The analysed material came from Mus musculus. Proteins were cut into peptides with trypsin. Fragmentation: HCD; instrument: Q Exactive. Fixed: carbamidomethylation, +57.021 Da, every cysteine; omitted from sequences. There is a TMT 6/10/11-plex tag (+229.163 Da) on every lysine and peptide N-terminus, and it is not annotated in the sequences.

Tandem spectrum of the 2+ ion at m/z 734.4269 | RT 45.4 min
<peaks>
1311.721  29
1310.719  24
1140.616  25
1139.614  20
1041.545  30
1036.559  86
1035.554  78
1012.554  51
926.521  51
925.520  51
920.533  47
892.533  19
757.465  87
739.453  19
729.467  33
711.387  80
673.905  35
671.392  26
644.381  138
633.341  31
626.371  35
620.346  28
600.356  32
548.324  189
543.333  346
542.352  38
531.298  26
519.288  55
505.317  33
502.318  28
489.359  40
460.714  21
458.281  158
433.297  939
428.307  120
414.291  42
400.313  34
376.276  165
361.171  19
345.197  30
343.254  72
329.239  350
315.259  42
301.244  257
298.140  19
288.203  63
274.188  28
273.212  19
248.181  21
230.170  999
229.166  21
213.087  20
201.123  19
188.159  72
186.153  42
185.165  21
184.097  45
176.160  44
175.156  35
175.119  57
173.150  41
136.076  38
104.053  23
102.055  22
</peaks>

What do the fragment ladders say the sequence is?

Precursor at m/z 734.4269 and 2+, hence neutral mass 1466.839 Da.

y ladder as read from the C-terminus, with water plus a proton (19.018) as the base:
y1 376.276: +357.258 = K(+229.16)
y2 433.297: +57.021 = G
y3 548.324: +115.027 = D
y4 711.387: +163.063 = Y
y6 925.520: +214.133 = a gap that fits L/I + T (order open)
y8 1139.614: +214.094 = a gap that fits D + V (order open)
The last y ion falls 328.23 short of MH+, which corresponds to V with the terminal +229.16

b ladder, read from the N-terminal end, beginning with a proton (1.007):
b1 329.239: +328.232 = V with the terminal +229.16
b2 428.307: +99.068 = V
b3 543.333: +115.026 = D
b4 644.381: +101.048 = T
b5 757.465: +113.084 = L/I
b6 920.533: +163.068 = Y
b7 1035.554: +115.021 = D
The whole peptide (MH+ - H2O) lies 414.28 above the last b ion, matching a gap that fits G + K(+229.16) (order open)

Matched peptide: VVDTLYDGK. Calculated mass: 1466.839 Da. These steps cannot tell L from I.

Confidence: very high
Ions assigned:
376.276: y1 +K
433.297: y2 +G
548.324: y3 +D
711.387: y4 +Y
925.520: y6 +TL
1139.614: y8 +VD
329.239: b1 +V
428.307: b2 +V
543.333: b3 +D
644.381: b4 +T
757.465: b5 +L
920.533: b6 +Y
1035.554: b7 +D
531.298: y3-NH3
626.371: b4-H2O
739.453: b5-H2O
301.244: a1
400.313: a2
729.467: a5
892.533: a6
136.076: imm. Y
230.170: whole tag
926.521: y6 isotope
1036.559: b7 isotope
1140.616: y8 isotope